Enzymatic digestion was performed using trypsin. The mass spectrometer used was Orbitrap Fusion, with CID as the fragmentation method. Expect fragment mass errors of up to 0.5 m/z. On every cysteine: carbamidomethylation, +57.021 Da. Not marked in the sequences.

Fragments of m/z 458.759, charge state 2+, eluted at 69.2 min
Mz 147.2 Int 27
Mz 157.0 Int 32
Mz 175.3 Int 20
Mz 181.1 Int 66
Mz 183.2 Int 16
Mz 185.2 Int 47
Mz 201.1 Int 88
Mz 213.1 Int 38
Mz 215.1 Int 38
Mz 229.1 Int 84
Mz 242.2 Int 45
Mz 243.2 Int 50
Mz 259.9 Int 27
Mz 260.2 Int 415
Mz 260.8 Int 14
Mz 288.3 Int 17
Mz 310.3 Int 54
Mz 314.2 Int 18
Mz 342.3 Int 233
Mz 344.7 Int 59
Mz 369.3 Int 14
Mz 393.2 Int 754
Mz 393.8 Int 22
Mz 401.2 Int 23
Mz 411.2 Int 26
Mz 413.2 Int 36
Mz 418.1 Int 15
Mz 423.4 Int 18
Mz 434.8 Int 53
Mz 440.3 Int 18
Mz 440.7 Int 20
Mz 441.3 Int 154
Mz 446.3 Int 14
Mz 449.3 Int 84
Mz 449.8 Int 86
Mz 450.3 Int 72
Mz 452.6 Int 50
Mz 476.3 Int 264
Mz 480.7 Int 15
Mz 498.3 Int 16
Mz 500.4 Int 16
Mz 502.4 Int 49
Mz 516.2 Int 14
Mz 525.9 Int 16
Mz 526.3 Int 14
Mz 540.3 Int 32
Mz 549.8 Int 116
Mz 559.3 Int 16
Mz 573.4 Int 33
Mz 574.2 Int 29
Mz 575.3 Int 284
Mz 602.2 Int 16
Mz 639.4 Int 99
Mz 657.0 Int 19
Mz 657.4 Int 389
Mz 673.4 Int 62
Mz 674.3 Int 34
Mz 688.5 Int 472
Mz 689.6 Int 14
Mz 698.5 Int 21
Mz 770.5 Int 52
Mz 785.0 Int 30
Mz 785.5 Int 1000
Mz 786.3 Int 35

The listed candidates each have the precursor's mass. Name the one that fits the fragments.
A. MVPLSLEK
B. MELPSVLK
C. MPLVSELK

C = MPLVSELK. b and y ions with a match: 6 for A, 8 for B and 14 for C.

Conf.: very high
Identified fragments: 147.2 y1 +K, 260.2 y2 +L, 476.3 y4 +SE, 575.3 y5 +V, 688.5 y6 +L, 344.7 y6(2+), 785.5 y7 +P, 393.2 y7(2+), 229.1 b2 +MP, 342.3 b3 +L, 441.3 b4 +V, 657.4 b6 +SE, 770.5 b7 +L, 242.2 y2-18, 243.2 y2-17, 639.4 b6-18, 201.1 a2, 449.8 parent-18(2+), 689.6 y6 M+1, 786.3 y7 M+1